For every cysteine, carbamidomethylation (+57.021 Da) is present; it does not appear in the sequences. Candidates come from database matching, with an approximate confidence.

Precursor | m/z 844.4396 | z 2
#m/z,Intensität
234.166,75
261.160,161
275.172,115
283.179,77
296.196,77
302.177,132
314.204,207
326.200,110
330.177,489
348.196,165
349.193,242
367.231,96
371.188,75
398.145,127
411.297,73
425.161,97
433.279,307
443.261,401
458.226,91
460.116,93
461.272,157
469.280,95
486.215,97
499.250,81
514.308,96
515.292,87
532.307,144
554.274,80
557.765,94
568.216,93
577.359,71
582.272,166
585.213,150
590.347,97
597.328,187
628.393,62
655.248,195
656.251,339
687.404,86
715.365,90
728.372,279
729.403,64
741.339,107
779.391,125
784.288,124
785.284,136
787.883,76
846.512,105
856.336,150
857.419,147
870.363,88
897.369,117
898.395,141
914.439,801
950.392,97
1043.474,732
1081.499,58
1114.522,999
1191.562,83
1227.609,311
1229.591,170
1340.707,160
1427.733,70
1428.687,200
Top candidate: IFSIIAEGEMHEAIK, 0.99
Mods: none
Monoisotopic mass: 1686.8651 Da
Intensity explained: 55%
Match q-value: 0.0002
Protein: Importin-5 (Ipo5, Q8BKC5)
Protein's organism: Mus musculus
Measured neutral mass: 1686.865 Da
Annotation:
597.328 y5
728.372 y6
857.419 y7
914.439 y8
1043.474 y9
1114.522 y10
557.765 y10^2
1227.609 y11
1340.707 y12
1427.733 y13
787.883 y14^2
261.160 b2
348.196 b3
461.272 b4
1428.687 b13
314.204 y3-NH3
779.391 y14-NH3^2
330.177 b3-H2O
443.261 b4-H2O
433.279 a4

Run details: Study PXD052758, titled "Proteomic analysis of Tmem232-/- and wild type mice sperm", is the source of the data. In terms of species, the sample is from Mus musculus. Sample conditions: material: sperm from caudal epididymis; time: 8 weeks old; multiplexed genotypes: Tmem232 knockout and wild type. Protease: trypsin. Instrument = timsTOF Pro. Peaks come from MaxQuant's processed lists, in which most multiply charged fragments are given as 1+.